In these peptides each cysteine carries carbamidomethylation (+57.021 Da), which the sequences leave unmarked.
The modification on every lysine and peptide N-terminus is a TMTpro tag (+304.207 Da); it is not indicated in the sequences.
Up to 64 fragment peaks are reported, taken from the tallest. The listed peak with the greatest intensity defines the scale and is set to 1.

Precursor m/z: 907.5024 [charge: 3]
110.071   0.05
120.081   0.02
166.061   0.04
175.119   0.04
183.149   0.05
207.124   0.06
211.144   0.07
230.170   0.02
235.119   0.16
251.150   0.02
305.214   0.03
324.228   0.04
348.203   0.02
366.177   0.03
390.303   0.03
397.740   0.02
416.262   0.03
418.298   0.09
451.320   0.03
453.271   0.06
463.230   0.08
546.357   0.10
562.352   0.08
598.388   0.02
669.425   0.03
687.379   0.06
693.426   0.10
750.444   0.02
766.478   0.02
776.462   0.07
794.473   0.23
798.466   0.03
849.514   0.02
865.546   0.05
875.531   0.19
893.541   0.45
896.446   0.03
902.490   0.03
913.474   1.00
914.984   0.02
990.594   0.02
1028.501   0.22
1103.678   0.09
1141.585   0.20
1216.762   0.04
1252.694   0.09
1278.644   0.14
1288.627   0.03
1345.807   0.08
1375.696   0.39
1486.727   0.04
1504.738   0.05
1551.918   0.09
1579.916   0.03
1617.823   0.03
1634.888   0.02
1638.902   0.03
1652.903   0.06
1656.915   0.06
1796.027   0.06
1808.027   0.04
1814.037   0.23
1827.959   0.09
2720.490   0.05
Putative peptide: IQFTVPLLEPHLDPEAAEQIR 0.99
Formula: C118[13C]7H199N29[15N]2O36; Error: -0.6 ppm; Cleavages seen: 16 of 20; Protein match: Protein phosphatase 1 regulatory subunit 1A (Ppp1r1a, P19103); Order not shown by the fragments: P14-E15, A16-E18, Q19-I20
Matched peaks:
mz,ion
913.474,y8
893.541,b5
1375.696,y12
794.473,b4
1028.501,y9
1141.585,y10
875.531,b5-H2O
235.119,internal PH
1278.644,y11
546.357,b2
693.426,b3
418.298,b1
1551.918,a11
1103.678,b7
1827.959,y16
463.230,internal PHLD
1345.807,b9
776.462,b4-H2O
211.144,internal PL
687.379,y6
453.271,internal PLLE
207.124,internal PH-CO
110.071,Imm-H
1504.738,y13
183.149,internal PL-CO
2720.490,parent
865.546,a5
324.228,internal PLL
1216.762,b8
1808.027,b13
1486.727,y13-H2O
175.119,y1
1579.916,b11
366.177,internal HLD
1617.823,y14
305.214,intact tag
416.262,y3
390.303,a1
896.446,y8-NH3
990.594,b6
120.081,Imm-F
251.150,internal HL
766.478,a4
348.203,internal PHL

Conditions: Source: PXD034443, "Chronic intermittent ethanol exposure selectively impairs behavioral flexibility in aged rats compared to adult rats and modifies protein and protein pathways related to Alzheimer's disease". Material from Rattus norvegicus was analysed. Experimental condition: material: hippocampus; time: young adult (8 weeks old at start); tmt mix: ethanol gavage and water gavage rats; fraction: 7. The protease used was trypsin. Data acquired on Q Exactive HF.